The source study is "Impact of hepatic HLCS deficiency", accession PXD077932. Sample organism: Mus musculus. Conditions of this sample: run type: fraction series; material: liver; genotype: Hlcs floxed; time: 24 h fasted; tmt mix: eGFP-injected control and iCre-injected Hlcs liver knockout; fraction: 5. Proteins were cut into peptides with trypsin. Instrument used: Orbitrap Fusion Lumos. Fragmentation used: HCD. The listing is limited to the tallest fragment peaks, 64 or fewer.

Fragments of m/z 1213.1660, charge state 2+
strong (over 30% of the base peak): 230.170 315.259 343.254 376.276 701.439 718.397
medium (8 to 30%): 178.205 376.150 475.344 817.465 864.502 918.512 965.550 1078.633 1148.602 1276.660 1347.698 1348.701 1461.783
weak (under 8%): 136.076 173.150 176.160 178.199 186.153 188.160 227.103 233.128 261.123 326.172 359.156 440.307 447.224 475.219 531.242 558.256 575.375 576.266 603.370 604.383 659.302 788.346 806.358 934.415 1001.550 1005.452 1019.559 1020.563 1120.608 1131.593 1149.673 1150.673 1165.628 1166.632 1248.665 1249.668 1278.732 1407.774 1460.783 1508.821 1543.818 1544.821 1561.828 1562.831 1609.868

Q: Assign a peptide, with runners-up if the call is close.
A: (tmt)-LPYDVTTEQALTYPEVK(tmt)
Confidence in the match: confident

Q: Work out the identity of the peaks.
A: imm. Y 136.08; int(PE) 227.10; tag ion 230.17; int(PY-CO) 233.13; int(PY) 261.12; a1 315.26; int(PEV) 326.17; b1 343.25; int(TEQ) 359.16; int(PYD) 376.15; y1 376.28; b2 440.31; int(PYDV) 475.22; y2 475.34; a3 575.38; int(PYDVT) 576.27; b3 603.37; y3 604.38; y4 701.44; b4 718.40; b5 817.47; y5 864.50; b6 918.51; y6 965.55; b7-H2O 1001.55; b7 1019.56; b7 13C 1020.56; y7 1078.63; a8 1120.61; b8 1148.60; y8 1149.67; y8 13C 1150.67; a9 1248.67; a9 13C 1249.67; b9 1276.66; b10 1347.70; b10 13C 1348.70; b11 1460.78; b12-H2O 1543.82; b12-H2O 13C 1544.82; b12 1561.83; b12 13C 1562.83

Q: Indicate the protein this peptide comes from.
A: Ras GTPase-activating-like protein IQGAP2 (Iqgap2, Q3UQ44), residues 1025 to 1041.

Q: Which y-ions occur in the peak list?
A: y1, y2, y3, y4, y5, y6, y7 and y8.